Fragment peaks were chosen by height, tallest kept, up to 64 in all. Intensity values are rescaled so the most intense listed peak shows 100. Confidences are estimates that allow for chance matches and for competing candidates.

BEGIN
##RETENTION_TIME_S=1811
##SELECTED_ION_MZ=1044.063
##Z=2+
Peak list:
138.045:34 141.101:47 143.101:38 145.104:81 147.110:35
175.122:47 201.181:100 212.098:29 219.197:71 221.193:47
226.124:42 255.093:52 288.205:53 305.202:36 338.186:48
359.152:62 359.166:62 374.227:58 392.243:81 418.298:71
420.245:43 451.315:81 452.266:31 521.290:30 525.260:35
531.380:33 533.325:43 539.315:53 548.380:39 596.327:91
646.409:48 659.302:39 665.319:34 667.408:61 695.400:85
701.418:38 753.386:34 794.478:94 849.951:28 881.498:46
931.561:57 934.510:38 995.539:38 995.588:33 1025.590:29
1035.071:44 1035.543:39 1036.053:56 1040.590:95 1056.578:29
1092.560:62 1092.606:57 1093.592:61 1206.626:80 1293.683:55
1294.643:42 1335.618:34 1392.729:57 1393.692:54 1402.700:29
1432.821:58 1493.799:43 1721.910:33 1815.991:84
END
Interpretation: [+304.2054]-SFGVVSNPNLLSTEYR
Reliability: 99%
Calculated monoisotopic mass: 2086.1002 Da | Explained intensity: 33% | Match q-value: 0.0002 | From protein: Nucleolar protein 16 (Ahy_A06g027037, A0A445CMH4) | Protein positions: 60-75 | Taxon: Arachis hypogaea | Neutral mass: 2086.111 Da
Identified fragments: 175.122 (y1), 338.186 (y2), 392.243 (b1), 539.315 (b2), 596.327 (b3), 667.408 (a4), 695.400 (b4), 794.478 (b5), 881.498 (b6), 995.539 (b7), 1035.071 (parent-H2O^2), 1035.543 (parent-NH3^2), 1036.053 (parent-NH3^2+i), 1092.560 (y9), 1092.606 (b8), 1206.626 (b9), 1392.729 (y12), 1432.821 (b11)

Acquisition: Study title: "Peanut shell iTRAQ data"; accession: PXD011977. The sample comes from Arachis hypogaea. Experimental condition: run type: fraction series; material: shell; extract: high-pH reversed-phase peptide fraction; itraq channels: mixed treatment conditions. The peptides result from digestion with trypsin. Mass spectrometer used: TripleTOF 5600.